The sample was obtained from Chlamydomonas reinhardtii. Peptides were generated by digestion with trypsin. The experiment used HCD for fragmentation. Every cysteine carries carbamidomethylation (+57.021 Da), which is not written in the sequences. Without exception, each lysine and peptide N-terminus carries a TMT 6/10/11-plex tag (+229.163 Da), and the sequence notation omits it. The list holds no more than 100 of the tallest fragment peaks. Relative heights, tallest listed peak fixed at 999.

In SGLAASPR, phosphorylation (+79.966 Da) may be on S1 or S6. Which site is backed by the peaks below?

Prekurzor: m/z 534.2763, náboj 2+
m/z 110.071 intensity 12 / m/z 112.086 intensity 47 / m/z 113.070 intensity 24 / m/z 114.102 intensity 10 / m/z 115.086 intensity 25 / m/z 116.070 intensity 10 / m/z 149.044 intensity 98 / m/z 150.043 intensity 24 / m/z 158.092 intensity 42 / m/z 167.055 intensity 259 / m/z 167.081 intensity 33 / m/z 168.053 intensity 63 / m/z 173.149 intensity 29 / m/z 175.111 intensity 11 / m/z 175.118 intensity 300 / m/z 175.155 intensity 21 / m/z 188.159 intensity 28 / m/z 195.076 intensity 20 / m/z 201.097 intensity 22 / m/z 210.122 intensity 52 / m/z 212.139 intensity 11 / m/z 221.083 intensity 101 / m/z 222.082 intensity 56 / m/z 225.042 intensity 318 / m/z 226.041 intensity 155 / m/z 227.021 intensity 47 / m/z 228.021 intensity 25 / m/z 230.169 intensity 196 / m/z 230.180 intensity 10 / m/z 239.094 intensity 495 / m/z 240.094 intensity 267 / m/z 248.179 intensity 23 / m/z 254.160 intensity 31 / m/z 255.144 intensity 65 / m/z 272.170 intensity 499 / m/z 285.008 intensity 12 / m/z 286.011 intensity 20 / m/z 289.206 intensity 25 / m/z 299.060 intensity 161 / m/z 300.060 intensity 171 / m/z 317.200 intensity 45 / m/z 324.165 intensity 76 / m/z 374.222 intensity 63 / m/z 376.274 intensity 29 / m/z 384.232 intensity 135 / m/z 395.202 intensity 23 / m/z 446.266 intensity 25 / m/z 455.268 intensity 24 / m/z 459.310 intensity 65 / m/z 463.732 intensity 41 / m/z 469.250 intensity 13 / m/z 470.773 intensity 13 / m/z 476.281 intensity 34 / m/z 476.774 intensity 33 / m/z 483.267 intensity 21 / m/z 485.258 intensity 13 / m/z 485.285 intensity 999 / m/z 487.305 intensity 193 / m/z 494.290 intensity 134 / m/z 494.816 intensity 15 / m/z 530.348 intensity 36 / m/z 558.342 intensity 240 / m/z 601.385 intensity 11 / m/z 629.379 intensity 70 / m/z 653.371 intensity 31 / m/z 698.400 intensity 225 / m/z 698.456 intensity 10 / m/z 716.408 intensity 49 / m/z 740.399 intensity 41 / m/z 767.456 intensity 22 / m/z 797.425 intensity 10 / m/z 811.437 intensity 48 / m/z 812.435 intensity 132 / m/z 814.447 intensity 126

The position is S6, as in SGLAAS[+79.9663]PR. The site that agrees with b3 at 487.305, b4 at 558.342 and b5 at 629.379 is S6 and not S1.

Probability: 99%
Matched peaks: 112.09 R-NH3 immonium, 158.09 y1-NH3, 175.12 y1, 230.17 cleaved tag, 254.16 y2-H2O, 255.14 y2-NH3, 272.17 y2, 289.21 a1, 317.20 b1, 374.22 b2, 459.31 a3, 483.27 y5-H3PO4, 485.29 precursor-H3PO4(2+), 487.31 b3, 530.35 a4, 558.34 b4, 601.39 a5, 629.38 b5, 653.37 y7-H3PO4, 698.40 b6-H3PO4